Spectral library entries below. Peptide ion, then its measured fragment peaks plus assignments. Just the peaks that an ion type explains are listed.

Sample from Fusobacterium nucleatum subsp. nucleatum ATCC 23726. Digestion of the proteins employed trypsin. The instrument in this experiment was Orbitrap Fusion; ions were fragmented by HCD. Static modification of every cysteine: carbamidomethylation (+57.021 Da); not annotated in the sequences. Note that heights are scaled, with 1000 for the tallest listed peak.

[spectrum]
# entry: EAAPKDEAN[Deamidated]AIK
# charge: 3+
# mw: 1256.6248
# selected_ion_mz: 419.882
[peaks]
129.102 [1000] = y1-H2O
130.086 [489] = y1-NH3
147.113 [653] = y1
173.092 [157] = a2
183.077 [151] = b2-H2O
260.197 [232] = y2
331.235 [300] = y3
341.183 [174] = int PKD
446.262 [337] = y4
470.225 [132] = int PKDE
493.762 [92] = y9^2
517.299 [131] = y5
541.263 [84] = int PKDEA
594.289 [115] = b6-H2O
761.368 [238] = y7
889.463 [115] = y8
Confidence in the match: 99%

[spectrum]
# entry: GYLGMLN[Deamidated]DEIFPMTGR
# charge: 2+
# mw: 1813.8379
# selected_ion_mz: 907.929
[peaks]
171.113 [122] = int LG
175.119 [132] = y1
193.098 [329] = a2
221.093 [254] = b2
243.134 [104] = int EI
334.177 [114] = b3
360.105 [99] = int N[Deamidated]DE
391.199 [156] = b4
544.257 [141] = y5-NH3
561.283 [843] = y5
708.352 [475] = y6
821.437 [238] = y7
950.479 [510] = y8
1065.506 [455] = y9
1163.509 [117] = y10-NH3
1180.533 [1000] = y10
1293.618 [479] = y11
1481.679 [214] = y13
Confidence in the match: 99%

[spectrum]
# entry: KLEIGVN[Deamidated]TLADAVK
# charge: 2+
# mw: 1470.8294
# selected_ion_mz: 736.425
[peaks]
129.102 [1000] = y1-H2O
130.086 [288] = y1-NH3
147.113 [604] = y1
242.187 [154] = b2
246.182 [155] = y2
317.219 [146] = y3
353.219 [164] = b3-H2O
371.230 [200] = b3
432.246 [145] = y4
503.284 [134] = y5
717.416 [127] = y7
832.446 [125] = y8
988.536 [305] = y10
1101.620 [171] = y11
1230.665 [167] = y12
Confidence in the match: 99%